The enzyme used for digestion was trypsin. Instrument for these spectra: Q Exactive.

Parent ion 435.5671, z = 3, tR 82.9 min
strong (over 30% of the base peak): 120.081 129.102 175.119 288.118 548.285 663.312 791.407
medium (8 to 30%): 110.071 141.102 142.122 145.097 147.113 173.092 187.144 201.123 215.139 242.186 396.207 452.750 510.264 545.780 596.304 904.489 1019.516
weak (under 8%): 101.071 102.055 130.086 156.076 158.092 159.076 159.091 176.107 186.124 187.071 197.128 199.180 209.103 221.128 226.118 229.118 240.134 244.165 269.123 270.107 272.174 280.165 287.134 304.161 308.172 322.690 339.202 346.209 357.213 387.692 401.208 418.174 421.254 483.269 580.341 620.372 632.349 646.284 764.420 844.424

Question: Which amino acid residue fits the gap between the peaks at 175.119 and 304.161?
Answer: The spacing comes out at 129.042. That corresponds to glutamate (E), residue mass 129.043.

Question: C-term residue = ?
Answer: R, that is, arginine.

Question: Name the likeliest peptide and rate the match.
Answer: ITADLKDIMER
Reliability: 0.99

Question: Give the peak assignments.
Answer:
mz,ion
102.055,immonium E
145.097,int. TA-CO
158.092,y1-NH3
159.076,int. AD-CO
173.092,int. TA
175.119,y1
187.071,int. AD
187.144,a2
197.128,b2-H2O
201.123,int. DL-CO
215.139,b2
229.118,int. DL
242.186,int. LK
270.107,int. TAD-H2O
287.134,y2-NH3
288.118,int. TAD
304.161,y2
357.213,int. DLK
387.692,y6-NH3^2+
396.207,y6^2+
418.174,y3-NH3
452.750,y7^2+
510.264,y8^2+
545.780,y9^2+
548.285,y4
596.304,y10^2+
646.284,y5-NH3
663.312,y5
791.407,y6
904.489,y7
1019.516,y8